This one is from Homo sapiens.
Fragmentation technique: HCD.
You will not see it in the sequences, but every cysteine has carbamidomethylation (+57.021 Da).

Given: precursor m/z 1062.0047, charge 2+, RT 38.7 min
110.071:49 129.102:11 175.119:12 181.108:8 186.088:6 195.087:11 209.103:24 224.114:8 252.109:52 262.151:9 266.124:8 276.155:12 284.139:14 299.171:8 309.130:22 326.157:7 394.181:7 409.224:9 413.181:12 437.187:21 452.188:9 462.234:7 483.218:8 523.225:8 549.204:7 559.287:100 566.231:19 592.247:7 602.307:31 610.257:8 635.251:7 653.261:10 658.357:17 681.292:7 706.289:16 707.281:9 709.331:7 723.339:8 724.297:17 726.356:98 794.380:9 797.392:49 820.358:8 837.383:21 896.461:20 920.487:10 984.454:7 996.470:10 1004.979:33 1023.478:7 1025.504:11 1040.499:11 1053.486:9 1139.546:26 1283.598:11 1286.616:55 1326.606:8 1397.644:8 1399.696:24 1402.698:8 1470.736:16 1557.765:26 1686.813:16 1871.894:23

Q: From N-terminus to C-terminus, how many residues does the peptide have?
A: 19 residues long.

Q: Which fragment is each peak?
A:
175.119 → y1 +R
262.151 → y2 +S
726.356 → y6
797.392 → y7 +A
896.461 → y8 +V
1025.504 → y9 +E
1139.546 → y10 +N
1286.616 → y11 +F
1399.696 → y12 +I
1470.736 → y13 +A
1557.765 → y14 +S
1686.813 → y15 +E
1871.894 → y17 +GQ
1004.979 → y18^2 +H
252.109 → b2 +(+43.01)-AH
309.130 → b3 +G
437.187 → b4 +Q
566.231 → b5 +E
653.261 → b6 +S
724.297 → b7 +A
837.383 → b8 +I
984.454 → b9 +F
1326.606 → b12 +NEV
1397.644 → b13 +A
709.331 → y6-NH3
996.470 → y18-NH3^2
549.204 → b5-NH3
635.251 → b6-H2O
706.289 → b7-H2O
820.358 → b8-NH3
224.114 → a2
1053.486 → p-NH3^2
186.088 → GQ internal
195.087 → HG internal
452.188 → HGQE internal
110.071 → immonium H

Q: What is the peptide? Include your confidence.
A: (+43.01)-AHGQESAIFNEVAPGYFSR
How sure: high
Alternatives: none